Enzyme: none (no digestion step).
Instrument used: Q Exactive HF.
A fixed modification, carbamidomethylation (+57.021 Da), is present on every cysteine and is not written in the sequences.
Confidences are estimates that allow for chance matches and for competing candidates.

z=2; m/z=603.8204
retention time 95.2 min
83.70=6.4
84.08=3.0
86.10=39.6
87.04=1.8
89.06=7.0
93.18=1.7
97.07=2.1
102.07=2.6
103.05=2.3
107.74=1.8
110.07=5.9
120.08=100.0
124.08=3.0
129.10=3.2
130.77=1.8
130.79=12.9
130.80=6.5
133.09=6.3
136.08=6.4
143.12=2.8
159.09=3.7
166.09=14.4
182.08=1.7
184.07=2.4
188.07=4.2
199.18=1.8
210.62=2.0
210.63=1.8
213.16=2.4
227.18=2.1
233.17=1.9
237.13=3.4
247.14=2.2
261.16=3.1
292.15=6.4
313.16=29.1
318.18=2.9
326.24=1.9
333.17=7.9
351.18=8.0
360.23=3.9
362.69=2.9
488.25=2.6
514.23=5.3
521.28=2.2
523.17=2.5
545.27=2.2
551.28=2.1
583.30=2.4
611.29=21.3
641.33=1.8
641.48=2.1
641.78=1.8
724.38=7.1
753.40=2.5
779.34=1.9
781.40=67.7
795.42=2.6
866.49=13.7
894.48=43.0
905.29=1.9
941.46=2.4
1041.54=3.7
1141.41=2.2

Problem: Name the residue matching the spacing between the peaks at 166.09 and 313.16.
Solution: Measured gap 147.07 versus residue mass 147.07: a match to phenylalanine (F).

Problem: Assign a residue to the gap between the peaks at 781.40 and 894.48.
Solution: The step is 113.08; leucine or isoleucine (L/I) has residue mass 113.08 and matches it.

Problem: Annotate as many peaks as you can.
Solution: {"y1 +F": 166.09, "y2 +F": 313.16, "b2 +HV": 237.13, "b3 +N": 351.18, "b5 +PY": 611.29, "b6 +I": 724.38, "b6²⁺": 362.69, "b7 +G": 781.40, "b8 +L": 894.48, "b9 +F": 1041.54, "b9²⁺": 521.28, "b3-H2O": 333.17, "a5": 583.30, "a7": 753.40, "a8": 866.49, "int. LF-CO": 233.17, "int. LF": 261.16, "int. GLF": 318.18, "int. NPYI": 488.25, "L/I immonium": 86.10, "H immonium": 110.07, "F immonium": 120.08, "Y immonium": 136.08}

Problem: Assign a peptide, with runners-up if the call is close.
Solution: HVNPYIGLFF
Assignment confidence: confident

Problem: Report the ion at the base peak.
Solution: m/z 120.08 represents F immonium, namely the immonium ion of phenylalanine.